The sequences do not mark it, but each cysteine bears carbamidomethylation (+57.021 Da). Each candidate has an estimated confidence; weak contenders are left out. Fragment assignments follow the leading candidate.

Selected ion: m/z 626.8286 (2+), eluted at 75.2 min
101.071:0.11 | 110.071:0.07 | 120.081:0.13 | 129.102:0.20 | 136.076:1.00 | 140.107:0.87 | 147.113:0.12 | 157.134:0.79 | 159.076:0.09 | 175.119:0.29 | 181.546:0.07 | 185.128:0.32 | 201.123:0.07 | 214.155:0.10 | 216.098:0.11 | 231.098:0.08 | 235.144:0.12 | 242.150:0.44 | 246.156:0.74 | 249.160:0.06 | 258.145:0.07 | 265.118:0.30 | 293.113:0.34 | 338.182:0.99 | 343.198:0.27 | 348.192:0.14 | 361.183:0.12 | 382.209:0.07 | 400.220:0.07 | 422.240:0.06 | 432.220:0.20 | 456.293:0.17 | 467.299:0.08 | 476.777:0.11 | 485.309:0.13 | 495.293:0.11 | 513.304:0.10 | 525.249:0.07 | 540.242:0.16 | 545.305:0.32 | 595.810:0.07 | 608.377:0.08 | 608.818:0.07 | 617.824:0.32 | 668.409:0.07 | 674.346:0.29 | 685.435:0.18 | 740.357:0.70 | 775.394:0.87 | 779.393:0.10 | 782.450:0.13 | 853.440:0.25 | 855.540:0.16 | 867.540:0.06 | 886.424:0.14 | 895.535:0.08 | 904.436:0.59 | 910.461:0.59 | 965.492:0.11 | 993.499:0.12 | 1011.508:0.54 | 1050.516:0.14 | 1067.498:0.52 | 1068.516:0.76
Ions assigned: y1 +R 175.119, y2 +Y 338.182, y4 +SD 540.242, y6 +LS 740.357, y7 +L 853.440, y8 +G 910.461, y9 +T 1011.508, b2 +K[Propionyl]G 242.150, b3 +T 343.198, b4 +G 400.220, b5 +L 513.304, y9-H2O 993.499, y10-H2O 1050.516, b4-H2O 382.209, b5-H2O 495.293, b6-H2O 608.377, a1 157.134, a2 214.155, a5 485.309, precursor-H2O++ 617.824, internal GT 159.076, internal LS 201.123, internal GTG 216.098, imm Y 136.076
Likeliest peptide: K[Propionyl]GTGLLSSDYR, 85%
Elemental formula: C54H89N15O19
Monoisotopic mass: 1251.6459 Da
Error: -2.6 ppm
Matched intensity: 45%
Bond coverage: 7 of 10
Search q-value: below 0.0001
Organism: Homo sapiens
Observed mass: 1251.643 Da

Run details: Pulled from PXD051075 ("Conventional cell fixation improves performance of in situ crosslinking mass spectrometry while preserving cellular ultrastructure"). The study's record names Escherichia coli and Homo sapiens. Recorded for this sample: strain: A549; material: cells; treatment: 4% formaldehyde fixation; dose: 1 mM labeling reagent; time: 30 min labeling; medium: Ham's F-12K with 10% FBS. Cleaved with trypsin. For these measurements the instrument was Orbitrap Eclipse and fragmentation was done by HCD.